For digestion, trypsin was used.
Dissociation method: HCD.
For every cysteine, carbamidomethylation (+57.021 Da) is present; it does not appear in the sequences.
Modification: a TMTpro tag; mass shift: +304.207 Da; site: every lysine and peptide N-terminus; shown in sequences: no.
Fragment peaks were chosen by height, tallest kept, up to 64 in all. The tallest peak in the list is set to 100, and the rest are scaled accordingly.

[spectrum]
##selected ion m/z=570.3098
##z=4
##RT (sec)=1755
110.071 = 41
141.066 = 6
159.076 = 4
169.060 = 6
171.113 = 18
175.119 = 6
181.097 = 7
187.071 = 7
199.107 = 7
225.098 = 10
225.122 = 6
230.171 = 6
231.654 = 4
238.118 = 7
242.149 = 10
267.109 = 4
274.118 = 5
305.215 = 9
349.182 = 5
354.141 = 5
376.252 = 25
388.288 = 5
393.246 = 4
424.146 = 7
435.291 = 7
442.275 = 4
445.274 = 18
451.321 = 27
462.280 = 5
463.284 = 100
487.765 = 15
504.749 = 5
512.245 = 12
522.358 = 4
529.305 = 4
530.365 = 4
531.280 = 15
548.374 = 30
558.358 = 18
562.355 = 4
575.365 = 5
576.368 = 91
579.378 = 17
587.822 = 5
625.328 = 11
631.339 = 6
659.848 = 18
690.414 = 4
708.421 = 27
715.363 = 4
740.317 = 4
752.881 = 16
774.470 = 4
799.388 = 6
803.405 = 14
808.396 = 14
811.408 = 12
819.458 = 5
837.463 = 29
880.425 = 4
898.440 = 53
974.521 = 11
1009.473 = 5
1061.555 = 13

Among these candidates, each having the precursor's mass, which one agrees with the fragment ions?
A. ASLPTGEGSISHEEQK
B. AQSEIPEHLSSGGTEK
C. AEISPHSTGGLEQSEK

A
For the b and y ions, the match counts are 17 for A, 2 for B and 2 for C.

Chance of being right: 0.99
Peak labels: {"imm. H": 110.071, "internal TG-H2O": 141.066, "internal TG": 159.076, "internal GE-H2O": 169.060, "internal PT-CO": 171.113, "internal PT-H2O": 181.097, "internal GE": 187.071, "internal PT": 199.107, "internal SH": 225.098, "internal HE": 267.109, "cleaved tag": 305.215, "internal SHE": 354.141, "b1+": 376.252, "a2+": 435.291, "b2-H2O+": 445.274, "y1+": 451.321, "b2+": 463.284, "y5++": 487.765, "y6++": 531.280, "a3+": 548.374, "b3-H2O+": 558.358, "y2-NH3+": 562.355, "b3+": 576.368, "y2+": 579.378, "y7++": 587.822, "y8++": 631.339, "y9++": 659.848, "y3-H2O+": 690.414, "y3+": 708.421, "y10-H2O++": 715.363, "y11++": 752.881, "b5+": 774.470, "y12++": 803.405, "y4-H2O+": 819.458, "y4+": 837.463, "y5+": 974.521, "y6+": 1061.555}